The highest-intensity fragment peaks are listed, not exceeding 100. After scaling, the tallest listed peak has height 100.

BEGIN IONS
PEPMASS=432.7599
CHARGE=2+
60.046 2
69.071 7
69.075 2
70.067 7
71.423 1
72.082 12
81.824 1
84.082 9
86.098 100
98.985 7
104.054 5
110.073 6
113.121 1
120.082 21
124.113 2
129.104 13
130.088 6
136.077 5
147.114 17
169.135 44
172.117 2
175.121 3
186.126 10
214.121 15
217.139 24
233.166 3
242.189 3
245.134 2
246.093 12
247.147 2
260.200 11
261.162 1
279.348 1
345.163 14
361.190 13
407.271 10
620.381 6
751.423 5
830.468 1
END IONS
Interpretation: KN(+0.98)TLFIK
Reliability: strong, 95%
Other candidates: none in contention
Calculated mass: 863.5117 Da
Precursor error: -7.4 ppm
Share of listed intensity explained: 47%
Cleavages seen: 3 of 6
Neutral mass: 863.505 Da
Assigned peaks:
m/z 84.08: imm. K-NH3
m/z 86.10: imm. L/I
m/z 120.08: imm. F
m/z 129.10: y1-H2O
m/z 130.09: y1-NH3
m/z 147.11: y1
m/z 233.17: internal LF-CO
m/z 242.19: y2-H2O
m/z 260.20: y2
m/z 261.16: internal LF
m/z 407.27: y3

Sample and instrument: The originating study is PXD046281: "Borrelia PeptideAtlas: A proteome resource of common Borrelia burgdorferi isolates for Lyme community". Taxonomy: Borreliella burgdorferi. Experimental condition: strain: B31; time: stationary phase; method: Q Exactive.